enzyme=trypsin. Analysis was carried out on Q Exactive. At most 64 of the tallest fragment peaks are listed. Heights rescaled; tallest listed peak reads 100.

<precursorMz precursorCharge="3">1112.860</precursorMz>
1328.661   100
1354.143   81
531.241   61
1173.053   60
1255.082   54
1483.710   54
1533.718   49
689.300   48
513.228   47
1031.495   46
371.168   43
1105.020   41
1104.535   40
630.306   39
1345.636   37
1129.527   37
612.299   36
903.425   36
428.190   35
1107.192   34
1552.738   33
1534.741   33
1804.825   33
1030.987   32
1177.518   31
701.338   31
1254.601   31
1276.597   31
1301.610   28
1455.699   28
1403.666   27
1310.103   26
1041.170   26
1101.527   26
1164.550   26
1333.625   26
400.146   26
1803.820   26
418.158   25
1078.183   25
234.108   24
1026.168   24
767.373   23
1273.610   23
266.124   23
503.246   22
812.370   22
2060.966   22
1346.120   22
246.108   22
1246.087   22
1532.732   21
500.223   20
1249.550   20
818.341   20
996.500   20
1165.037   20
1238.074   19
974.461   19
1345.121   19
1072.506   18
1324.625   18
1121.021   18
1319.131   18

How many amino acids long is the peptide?
Its length is 32 residues.

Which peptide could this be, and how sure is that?
1. GDTGSLVAQYHFGQAGVDSLRPYVEGGFGHQS [confident]

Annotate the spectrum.
y2: 234.11
a3: 246.11
int. HQ: 266.12
y3: 371.17
b5-H2O: 400.15
b5: 418.16
y4: 428.19
int. AQYH: 500.22
a6: 503.25
b6-H2O: 513.23
b6: 531.24
b7-H2O: 612.30
b7: 630.31
y7: 689.30
b8: 701.34
y14++: 767.37
b9-NH3: 812.37
y8: 818.34
b10-H2O: 974.46
y20++: 1030.99
y20++ iso1: 1031.50
a11: 1101.53
y21++: 1104.54
prec-NH3+++: 1107.19
b11: 1129.53
y22-NH3++: 1164.55
y22++: 1173.05
y11: 1177.52
y23-NH3++: 1246.09
y23++: 1254.60
b12: 1276.60
y24-NH3++: 1310.10
b25++: 1324.63
b13: 1333.63
y25-H2O++: 1345.12
y25-NH3++: 1345.64
y25++: 1354.14
y26++: 1403.67
b29++: 1483.71
b15: 1532.73
y14: 1533.72
b18: 1803.82
b18 iso1: 1804.83
y20: 2060.97